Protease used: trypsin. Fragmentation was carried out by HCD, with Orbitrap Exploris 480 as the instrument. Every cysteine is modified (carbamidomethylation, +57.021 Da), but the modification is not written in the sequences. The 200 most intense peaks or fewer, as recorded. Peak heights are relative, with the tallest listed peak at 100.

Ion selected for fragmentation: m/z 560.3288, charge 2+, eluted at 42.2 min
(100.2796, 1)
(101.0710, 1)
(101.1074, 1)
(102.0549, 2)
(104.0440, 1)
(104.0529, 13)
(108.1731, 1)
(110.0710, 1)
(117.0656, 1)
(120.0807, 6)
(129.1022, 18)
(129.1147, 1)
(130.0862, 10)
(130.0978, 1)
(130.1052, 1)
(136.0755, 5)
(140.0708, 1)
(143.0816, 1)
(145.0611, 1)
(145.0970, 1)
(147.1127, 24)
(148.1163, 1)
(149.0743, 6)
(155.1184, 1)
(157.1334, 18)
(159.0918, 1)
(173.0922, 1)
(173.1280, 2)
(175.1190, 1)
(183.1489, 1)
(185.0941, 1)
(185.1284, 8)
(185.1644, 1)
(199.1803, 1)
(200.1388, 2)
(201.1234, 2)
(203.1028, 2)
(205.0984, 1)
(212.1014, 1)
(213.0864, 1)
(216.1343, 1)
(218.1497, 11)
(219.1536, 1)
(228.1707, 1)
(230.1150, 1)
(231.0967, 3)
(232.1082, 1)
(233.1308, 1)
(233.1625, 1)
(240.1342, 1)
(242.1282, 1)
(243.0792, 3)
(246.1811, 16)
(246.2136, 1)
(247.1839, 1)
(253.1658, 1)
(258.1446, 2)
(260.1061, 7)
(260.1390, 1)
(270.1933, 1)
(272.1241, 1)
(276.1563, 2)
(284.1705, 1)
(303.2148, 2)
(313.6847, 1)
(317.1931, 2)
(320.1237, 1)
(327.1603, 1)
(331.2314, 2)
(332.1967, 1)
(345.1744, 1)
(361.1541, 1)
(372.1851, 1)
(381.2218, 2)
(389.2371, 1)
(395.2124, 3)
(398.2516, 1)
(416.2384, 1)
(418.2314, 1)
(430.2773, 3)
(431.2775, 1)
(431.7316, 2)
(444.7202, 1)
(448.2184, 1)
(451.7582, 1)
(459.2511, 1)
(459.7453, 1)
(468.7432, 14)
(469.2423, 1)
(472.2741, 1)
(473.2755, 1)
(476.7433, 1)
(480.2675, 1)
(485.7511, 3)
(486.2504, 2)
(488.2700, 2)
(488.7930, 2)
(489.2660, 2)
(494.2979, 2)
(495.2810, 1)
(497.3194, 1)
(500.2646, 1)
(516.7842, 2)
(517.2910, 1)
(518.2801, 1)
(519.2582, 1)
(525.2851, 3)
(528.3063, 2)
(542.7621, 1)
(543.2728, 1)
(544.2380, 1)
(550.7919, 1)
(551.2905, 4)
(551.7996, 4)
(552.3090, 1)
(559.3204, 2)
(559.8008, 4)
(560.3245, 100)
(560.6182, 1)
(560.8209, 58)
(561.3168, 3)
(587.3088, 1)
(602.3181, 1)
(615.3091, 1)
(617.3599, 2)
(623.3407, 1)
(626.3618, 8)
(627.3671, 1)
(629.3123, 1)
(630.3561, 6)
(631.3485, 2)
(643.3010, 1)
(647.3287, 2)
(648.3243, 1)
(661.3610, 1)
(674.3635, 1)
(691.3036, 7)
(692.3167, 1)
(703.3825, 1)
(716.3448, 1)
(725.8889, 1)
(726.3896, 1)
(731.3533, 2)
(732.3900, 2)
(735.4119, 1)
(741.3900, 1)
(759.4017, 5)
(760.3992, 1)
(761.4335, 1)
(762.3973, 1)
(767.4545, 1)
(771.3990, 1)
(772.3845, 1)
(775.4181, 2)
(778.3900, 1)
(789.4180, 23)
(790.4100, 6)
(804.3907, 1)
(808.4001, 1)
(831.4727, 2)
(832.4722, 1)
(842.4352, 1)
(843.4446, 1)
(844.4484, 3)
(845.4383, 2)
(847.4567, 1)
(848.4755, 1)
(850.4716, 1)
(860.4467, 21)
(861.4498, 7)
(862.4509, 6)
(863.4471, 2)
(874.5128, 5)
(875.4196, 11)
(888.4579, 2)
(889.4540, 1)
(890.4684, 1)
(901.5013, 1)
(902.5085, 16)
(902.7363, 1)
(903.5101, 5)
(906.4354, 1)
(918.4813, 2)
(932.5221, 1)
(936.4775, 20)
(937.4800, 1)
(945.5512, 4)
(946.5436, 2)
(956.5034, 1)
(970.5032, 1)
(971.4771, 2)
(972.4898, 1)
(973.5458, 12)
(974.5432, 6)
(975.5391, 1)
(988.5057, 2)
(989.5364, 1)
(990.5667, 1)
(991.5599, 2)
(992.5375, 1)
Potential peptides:
1. IRQVEYLAK 0.99
Modifications: none
Chemical formula: C51H86N14O14
Precursor error: -1.6 ppm
Observed mass: 1118.643 Da
Stretches of unproven order: I1-R2
Fragment ions:
mz,ion
101.0710,imm. Q
101.1074,imm. K
102.0549,imm. E
129.1022,y1-H2O
129.1147,imm. R
130.0862,y1-NH3
136.0755,imm. Y
147.1127,y1
148.1163,y1 isotope
200.1388,y2-H2O
201.1234,y2-NH3
218.1497,y2
219.1536,y2 isotope
253.1658,b2-NH3
270.1933,b2
313.6847,b5++
331.2314,y3
381.2218,b3-NH3
395.2124,b6++
398.2516,b3
451.7582,b7++
494.2979,y4
497.3194,b4
623.3407,y5
626.3618,b5
627.3671,b5 isotope
761.4335,a6
789.4180,b6
850.4716,y7
874.5128,a7
902.5085,b7
903.5101,b7 isotope
945.5512,a8
973.5458,b8
974.5432,b8 isotope
975.5391,b8 2nd isotope
989.5364,y8-NH3
Probably mixed in: AIFGDKAGDVK/2 at m/z 560.80, with b2 185.1284, y2 246.1811, b3 332.1967, y4 418.2314, y5 489.2660, y6 617.3599, y7 732.3900, b8 760.3992, b9 875.4196, y9 936.4775